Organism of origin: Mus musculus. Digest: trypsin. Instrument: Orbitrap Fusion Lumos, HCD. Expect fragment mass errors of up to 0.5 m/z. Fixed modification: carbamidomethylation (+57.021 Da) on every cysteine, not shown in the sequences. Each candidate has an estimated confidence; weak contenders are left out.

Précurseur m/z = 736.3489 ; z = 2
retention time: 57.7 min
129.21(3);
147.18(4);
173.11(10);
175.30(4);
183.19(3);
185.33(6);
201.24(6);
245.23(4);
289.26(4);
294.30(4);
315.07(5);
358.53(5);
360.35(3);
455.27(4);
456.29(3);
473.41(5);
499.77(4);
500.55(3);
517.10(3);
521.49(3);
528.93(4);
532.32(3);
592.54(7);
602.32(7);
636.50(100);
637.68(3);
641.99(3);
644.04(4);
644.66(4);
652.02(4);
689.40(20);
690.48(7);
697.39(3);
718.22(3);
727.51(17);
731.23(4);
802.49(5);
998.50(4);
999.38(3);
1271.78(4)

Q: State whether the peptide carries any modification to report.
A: No, nothing to report.

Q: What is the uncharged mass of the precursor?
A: From (m/z − 1.00728) × 2 we get 1470.683 Da.

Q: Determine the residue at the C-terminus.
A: Lysine (K)

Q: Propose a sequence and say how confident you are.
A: SLPGCSDYAQVFK (confidence 0.99)

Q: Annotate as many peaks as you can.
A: 147.18 is y1+, 294.30 is y2+, 521.49 is y4+, 592.54 is y5+, 1271.78 is y11+, 636.50 is y11++, 201.24 is b2+, 602.32 is b6+, 129.21 is y1-H2O+, 183.19 is b2-H2O+, 173.11 is a2+, 689.40 is a7+, 727.51 is precursor-H2O++

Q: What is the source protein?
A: Sterile alpha motif domain-containing protein 7 (Samd7, Q8C8Y5), residues 335 to 347.

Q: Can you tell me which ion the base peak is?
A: m/z: 636.50 | Ion: y11++ | Description: the last 11 residues (PGCSDYAQVFK), charge 2+